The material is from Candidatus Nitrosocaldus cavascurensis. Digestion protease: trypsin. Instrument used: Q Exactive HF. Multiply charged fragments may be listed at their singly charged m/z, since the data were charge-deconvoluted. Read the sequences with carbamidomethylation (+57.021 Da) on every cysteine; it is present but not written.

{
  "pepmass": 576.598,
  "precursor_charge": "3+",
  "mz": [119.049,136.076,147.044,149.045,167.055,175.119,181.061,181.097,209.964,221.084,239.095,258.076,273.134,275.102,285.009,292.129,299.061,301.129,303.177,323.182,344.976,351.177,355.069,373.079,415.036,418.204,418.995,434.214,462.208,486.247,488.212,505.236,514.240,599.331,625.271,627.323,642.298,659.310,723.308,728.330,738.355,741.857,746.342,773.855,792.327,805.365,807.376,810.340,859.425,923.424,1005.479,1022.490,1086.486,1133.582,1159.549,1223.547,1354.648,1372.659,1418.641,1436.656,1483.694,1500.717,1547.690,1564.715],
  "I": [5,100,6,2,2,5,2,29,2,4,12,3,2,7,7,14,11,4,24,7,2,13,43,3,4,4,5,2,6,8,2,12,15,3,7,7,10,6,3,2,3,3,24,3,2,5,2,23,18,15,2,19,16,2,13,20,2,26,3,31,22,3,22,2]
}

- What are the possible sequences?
  1. YQGGVHYISM[Oxidation]ASDGAR [near certain, 99%]

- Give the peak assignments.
  136.076 (imm Y) | 175.119 (y1) | 273.134 (internal HY-CO) | 275.102 (b2-NH3) | 292.129 (b2) | 301.129 (internal HY) | 303.177 (y3) | 351.177 (internal GGVH) | 418.204 (y4) | 488.212 (b5-NH3) | 505.236 (b5) | 625.271 (b6-NH3) | 642.298 (b6) | 659.310 (y7-CH4SO) | 723.308 (y7) | 746.342 (y8-CH4SO) | 773.855 (y15-H2O++) | 792.327 (y8-H2O) | 805.365 (b7) | 810.340 (y8) | 859.425 (y9-CH4SO) | 923.424 (y9) | 1005.479 (b9) | 1022.490 (y10-CH4SO) | 1086.486 (y10) | 1159.549 (y11-CH4SO) | 1223.547 (b11) | 1372.659 (y14-CH4SO) | 1418.641 (y14-H2O) | 1436.656 (y14) | 1500.717 (y15-CH4SO) | 1547.690 (y15-NH3) | 1564.715 (y15)

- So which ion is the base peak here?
  mz=136.076; ion=imm Y; description=the immonium ion of tyrosine

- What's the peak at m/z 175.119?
  The peak at m/z 175.119 belongs to y1, i.e. the last residue (R), charge 1+.